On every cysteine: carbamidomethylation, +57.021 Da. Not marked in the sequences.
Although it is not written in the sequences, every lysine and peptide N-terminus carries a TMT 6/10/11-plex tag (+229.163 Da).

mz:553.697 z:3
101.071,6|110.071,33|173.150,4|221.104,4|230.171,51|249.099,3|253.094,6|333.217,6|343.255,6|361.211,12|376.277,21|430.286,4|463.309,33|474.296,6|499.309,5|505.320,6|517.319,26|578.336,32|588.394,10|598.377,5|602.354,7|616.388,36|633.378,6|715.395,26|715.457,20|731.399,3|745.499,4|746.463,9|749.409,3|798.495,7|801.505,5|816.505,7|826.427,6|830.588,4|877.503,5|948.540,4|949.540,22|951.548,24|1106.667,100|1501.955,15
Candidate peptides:
  SAKLPQTVK (confidence 0.90)
Theoretical neutral mass: 1658.0699 Da
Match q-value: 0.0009
Protein: E3 ubiquitin-protein ligase UBR4 (UBR4, Q5T4S7)
Species: Homo sapiens
Measured neutral mass: 1658.069 Da
Residues whose order the peaks leave open: S1-K3, P5-V8
Identified fragments: 101.071 (imm(Q)), 230.171 (tag ion), 376.277 (y1), 745.499 (b3), 801.505 (y5)

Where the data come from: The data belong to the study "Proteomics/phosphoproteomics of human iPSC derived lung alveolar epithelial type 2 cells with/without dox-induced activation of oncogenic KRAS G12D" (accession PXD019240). Biological source: Homo sapiens. Recorded for this sample: strain: iPSC line with NKX2-1 GFP and SFTPC tdTomato reporters; material: iPSC-derived alveolar epithelial type 2 cells; genotype: doxycycline-inducible KRAS G12D in AAVS1; extract: whole proteome; tmt mix: doxycycline vs vehicle. Protein digestion was performed with trypsin. Acquisition instrument: Q Exactive HF-X. Multiply charged fragments may be listed at their singly charged m/z, since the data were charge-deconvoluted.